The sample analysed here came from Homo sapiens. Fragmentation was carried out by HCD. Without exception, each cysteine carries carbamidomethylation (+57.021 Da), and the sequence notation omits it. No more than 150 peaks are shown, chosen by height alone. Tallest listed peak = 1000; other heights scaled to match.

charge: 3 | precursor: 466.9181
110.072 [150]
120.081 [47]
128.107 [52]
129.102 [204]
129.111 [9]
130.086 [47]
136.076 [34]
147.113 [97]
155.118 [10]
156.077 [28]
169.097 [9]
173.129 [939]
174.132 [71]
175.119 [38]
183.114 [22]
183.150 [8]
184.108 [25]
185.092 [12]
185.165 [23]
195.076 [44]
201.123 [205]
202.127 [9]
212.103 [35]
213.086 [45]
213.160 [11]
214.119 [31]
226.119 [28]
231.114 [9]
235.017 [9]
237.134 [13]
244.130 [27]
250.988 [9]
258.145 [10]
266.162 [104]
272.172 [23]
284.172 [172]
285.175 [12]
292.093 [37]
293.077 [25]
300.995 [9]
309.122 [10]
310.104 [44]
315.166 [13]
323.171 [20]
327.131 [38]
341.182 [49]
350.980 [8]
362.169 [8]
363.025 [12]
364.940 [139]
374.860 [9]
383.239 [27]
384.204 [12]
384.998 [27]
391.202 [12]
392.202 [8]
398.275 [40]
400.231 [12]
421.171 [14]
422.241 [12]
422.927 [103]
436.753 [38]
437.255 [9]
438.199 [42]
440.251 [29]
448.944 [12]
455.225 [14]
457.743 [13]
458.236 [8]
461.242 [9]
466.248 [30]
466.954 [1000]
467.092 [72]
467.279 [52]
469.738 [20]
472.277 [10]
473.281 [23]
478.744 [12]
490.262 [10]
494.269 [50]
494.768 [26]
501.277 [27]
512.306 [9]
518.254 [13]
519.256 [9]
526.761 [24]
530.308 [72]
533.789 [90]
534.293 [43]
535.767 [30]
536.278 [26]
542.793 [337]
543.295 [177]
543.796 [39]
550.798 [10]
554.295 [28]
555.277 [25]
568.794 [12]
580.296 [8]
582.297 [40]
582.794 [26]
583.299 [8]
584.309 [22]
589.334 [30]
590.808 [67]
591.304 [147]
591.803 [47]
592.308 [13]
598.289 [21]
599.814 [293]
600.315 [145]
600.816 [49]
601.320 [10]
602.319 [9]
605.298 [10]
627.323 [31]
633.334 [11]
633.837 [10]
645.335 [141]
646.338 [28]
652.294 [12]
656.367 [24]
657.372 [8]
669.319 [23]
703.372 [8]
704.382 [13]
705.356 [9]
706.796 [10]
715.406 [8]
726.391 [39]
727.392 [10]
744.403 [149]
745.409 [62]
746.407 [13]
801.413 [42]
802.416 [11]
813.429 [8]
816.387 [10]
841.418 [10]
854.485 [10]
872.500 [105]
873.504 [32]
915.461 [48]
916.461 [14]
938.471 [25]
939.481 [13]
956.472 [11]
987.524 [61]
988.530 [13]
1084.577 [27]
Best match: TVNPDKVDFVHK (prob. 0.99)
Mods: none
Chemical formula: C63H99N17O19
Calculated monoisotopic mass: 1397.7303 Da
Mass error: +1.5 ppm
Share of listed intensity explained: 63%
Protein match: NAD-dependent protein lipoamidase sirtuin-4, mitochondrial (SIRT4, Q9Y6E7)
Organism: Homo sapiens
Fragment ions: 110.072 -> H immonium | 120.081 -> F immonium | 129.102 -> y1-18 | 130.086 -> y1-17 | 147.113 -> y1 | 173.129 -> a2 | 174.132 -> a2+i | 183.114 -> b2-18 | 184.108 -> int. NP-28 | 185.092 -> int. PD-28 | 201.123 -> b2 | 202.127 -> b2+i | 212.103 -> int. NP | 213.086 -> int. PD | 214.119 -> int. VN | 237.134 -> int. VH | 244.130 -> int. DK | 266.162 -> y2-18 | 284.172 -> y2 | 285.175 -> y2+i | 315.166 -> b3 | 323.171 -> y5^2 | 327.131 -> int. NPD | 341.182 -> int. PDK | 362.169 -> int. VDF | 383.239 -> y3 | 384.204 -> int. FVH | 436.753 -> y7^2 | 437.255 -> y7^2+i | 440.251 -> int. PDKV | 455.225 -> int. NPDK | 461.242 -> precursor-17^3 | 490.262 -> int. KVDF | 494.269 -> y8^2 | 494.768 -> y8^2+i | 530.308 -> y4 | 533.789 -> y9-18^2 | 534.293 -> y9-18^2+i | 542.793 -> y9^2 | 543.295 -> y9^2+i | 543.796 -> y9^2+2i | 555.277 -> int. PDKVD | 590.808 -> y10-18^2 | 591.304 -> y10-17^2 | 591.803 -> y10-17^2+i | 592.308 -> y10-17^2+2i | 599.814 -> y10^2 | 600.315 -> y10^2+i | 600.816 -> y10^2+2i | 601.320 -> y10^2+3i | 627.323 -> y5-18 | 645.335 -> y5 | 646.338 -> y5+i | 726.391 -> y6-18 | 727.392 -> y6-18+i | 744.403 -> y6 | 745.409 -> y6+i | 746.407 -> y6+2i | 854.485 -> y7-18 | 872.500 -> y7 | 873.504 -> y7+i | 987.524 -> y8 | 988.530 -> y8+i | 1084.577 -> y9